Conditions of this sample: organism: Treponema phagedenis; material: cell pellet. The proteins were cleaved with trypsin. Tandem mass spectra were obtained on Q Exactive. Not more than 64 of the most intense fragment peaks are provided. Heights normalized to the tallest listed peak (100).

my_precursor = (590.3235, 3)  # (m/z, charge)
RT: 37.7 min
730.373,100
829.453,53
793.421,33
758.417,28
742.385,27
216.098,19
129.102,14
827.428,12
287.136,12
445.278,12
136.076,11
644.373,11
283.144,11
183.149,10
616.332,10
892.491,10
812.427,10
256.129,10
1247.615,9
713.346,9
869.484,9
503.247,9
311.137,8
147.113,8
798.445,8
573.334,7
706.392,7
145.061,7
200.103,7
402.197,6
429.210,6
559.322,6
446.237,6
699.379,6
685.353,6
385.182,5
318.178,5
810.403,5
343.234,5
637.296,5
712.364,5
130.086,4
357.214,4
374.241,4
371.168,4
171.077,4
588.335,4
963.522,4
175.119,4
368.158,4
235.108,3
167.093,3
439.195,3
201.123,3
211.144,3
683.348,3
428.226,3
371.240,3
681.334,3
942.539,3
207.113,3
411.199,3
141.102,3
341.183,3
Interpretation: [Carbamidomethyl]-SKETLNPLANAQAQVK [0.60] or SK[Carbamidomethyl]ETLNPLANAQAQVK [0.30]
Explained peaks under the best match: 147.113 is y1 | 374.241 is y3 | 445.278 is y4 | 573.334 is y5 | 644.373 is y6 | 758.417 is y7 | 829.453 is y8 | 942.539 is y9 | 145.061 is b1 | 402.197 is b3 | 503.247 is b4 | 616.332 is b5 | 730.373 is b6 | 827.428 is b7 | 129.102 is y1-H2O | 130.086 is y1-NH3 | 357.214 is y3-NH3 | 812.427 is y8-NH3 | 256.129 is b2-NH3 | 712.364 is b6-H2O | 713.346 is b6-NH3 | 810.403 is b7-NH3 | 588.335 is a5 | 183.149 is PL-CO internal | 200.103 is AQ internal | 211.144 is PL internal | 385.182 is ANAQ internal